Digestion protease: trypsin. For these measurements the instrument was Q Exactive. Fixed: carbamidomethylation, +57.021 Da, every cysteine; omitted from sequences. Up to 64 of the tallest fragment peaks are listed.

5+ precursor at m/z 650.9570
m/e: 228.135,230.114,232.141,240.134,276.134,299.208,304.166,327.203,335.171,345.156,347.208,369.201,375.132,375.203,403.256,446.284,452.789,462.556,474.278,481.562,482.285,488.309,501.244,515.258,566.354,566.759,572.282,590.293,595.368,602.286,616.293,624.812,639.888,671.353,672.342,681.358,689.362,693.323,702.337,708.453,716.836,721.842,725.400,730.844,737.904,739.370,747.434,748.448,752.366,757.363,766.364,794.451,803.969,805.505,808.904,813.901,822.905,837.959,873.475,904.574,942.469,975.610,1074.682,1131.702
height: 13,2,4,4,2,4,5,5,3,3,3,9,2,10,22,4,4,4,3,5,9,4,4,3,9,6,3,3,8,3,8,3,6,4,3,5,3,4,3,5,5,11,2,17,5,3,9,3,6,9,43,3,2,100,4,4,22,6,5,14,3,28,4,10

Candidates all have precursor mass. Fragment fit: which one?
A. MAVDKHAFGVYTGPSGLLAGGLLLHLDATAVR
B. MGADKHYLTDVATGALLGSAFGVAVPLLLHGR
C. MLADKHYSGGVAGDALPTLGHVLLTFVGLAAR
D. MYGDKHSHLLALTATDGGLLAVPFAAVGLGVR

Answer: B
Count the b and y ions that match: 1 for A, 24 for B, 1 for C and 0 for D.

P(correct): 0.99
Fragment ions: {"y7": 805.51, "b15^2": 766.36, "y9": 975.61, "y7^2": 403.26, "b16^2": 822.91, "b14^2": 730.84, "y8": 904.57, "GVA internal": 228.14, "b14-H2O^2": 721.84, "y11": 1131.70, "AFGV internal": 375.20, "b15-H2O^2": 757.36, "y4": 482.29, "y15^2": 747.43, "y3": 369.20, "y11^2": 566.35, "y5": 595.37, "b11^2": 616.29, "b10^2": 566.76, "y12^2": 639.89, "FGV internal": 304.17, "GVAV internal": 327.20, "y6": 708.45, "y2": 232.14, "y8^2": 452.79, "y10": 1074.68, "b13-H2O^2": 693.32, "b16-H2O^2": 813.90, "y9^2": 488.31, "b13^2": 702.34, "HYLT internal": 515.26, "b19-H2O^2": 942.47, "b4": 375.13, "AFG internal": 276.13, "y16^2": 803.97, "ATG internal": 230.11}